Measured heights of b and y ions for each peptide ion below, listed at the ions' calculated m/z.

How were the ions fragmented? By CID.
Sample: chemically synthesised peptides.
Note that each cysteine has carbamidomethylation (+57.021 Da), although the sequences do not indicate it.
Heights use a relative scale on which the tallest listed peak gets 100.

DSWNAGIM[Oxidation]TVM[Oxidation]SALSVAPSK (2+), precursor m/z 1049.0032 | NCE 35
331.198	35	y3
389.146	3	b3
402.235	94	y4
501.303	12	y5
503.188	6	b4
553.300	5	y11^2
574.226	23	b5
588.335	34	y6
603.824	5	y12^2
631.247	6	b6
677.341	5	y13^2
701.419	23	y7
744.331	14	b7
762.394	6	y15^2
772.456	11	y8
797.913	8	y16^2
854.934	17	y17^2
859.488	15	y9
891.367	23	b8
947.974	14	y18^2
991.490	15	y19^2
992.414	11	b9
1006.524	100	y10
1091.483	15	b10
1105.592	18	y11
1206.640	32	y12
1238.518	8	b11
1325.550	6	b12
1353.675	52	y13
1396.587	12	b13
1466.759	17	y14
1509.671	17	b14
1523.781	29	y15
1594.818	17	y16
1596.703	14	b15
1695.772	35	b16
1708.861	3	y17
1766.809	37	b17
1950.894	5	b19

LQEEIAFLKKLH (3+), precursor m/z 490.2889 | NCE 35
156.077	3	y1
242.150	15	b2
269.161	2	y2
371.193	2	b3
393.255	3	y6^2
397.256	2	y3
428.774	4	y7^2
525.351	2	y4
536.805	2	b9^2
549.837	15	y9^2
600.853	6	b10^2
614.358	100	y10^2
638.435	1	y5
657.395	3	b11^2
678.388	17	y11^2
1072.604	1	b9

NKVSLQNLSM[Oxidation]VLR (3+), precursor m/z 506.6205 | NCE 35
175.119	6	y1
215.126	1	b4^2
243.145	5	b2
288.203	8	y2
311.173	10	y5^2
335.698	7	b6^2
342.214	10	b3
367.715	7	y6^2
387.271	10	y3
392.719	17	b7^2
424.737	12	y7^2
429.246	3	b4
449.261	56	b8^2
488.766	6	y8^2
492.777	11	b9^2
534.307	20	y4
542.330	6	b5
545.308	1	y9^2
566.295	5	b10^2
588.824	5	y10^2
615.829	5	b11^2
621.339	100	y5
638.358	1	y11^2
670.388	11	b6
672.371	9	b12^2
702.406	1	y12^2
734.423	6	y6
784.431	16	b7
848.466	7	y7
897.515	4	b8

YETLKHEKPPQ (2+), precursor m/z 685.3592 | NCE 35
244.129	21	y2
293.113	8	b2
341.182	97	y3
368.193	3	y6^2
394.161	13	b3
432.240	2	y7^2
451.224	2	b7^2
469.277	15	y4
488.782	20	y8^2
507.245	6	b4
539.306	45	y9^2
563.798	7	b9^2
598.320	16	y5
603.828	6	y10^2
612.325	15	b10^2
635.340	10	b5
735.378	61	y6
772.399	2	b6
863.473	15	y7
901.441	35	b7
976.557	4	y8
1029.536	100	b8
1077.605	5	y9
1126.589	8	b9
1223.642	2	b10

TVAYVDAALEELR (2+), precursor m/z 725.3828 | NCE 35
272.160	13	b3
288.203	11	y2
401.227	2	y7^2
417.246	36	y3
435.224	16	b4
508.275	2	y9^2
534.292	15	b5
546.288	57	y4
589.806	11	y10^2
625.325	33	y11^2
649.319	12	b6
659.372	50	y5
674.859	5	y12^2
730.409	14	y6
791.393	14	b8
801.446	23	y7
904.477	19	b9
916.473	100	y8
1015.542	80	y9
1033.520	12	b10
1162.563	8	b11
1178.605	28	y10
1249.642	49	y11
1275.647	9	b12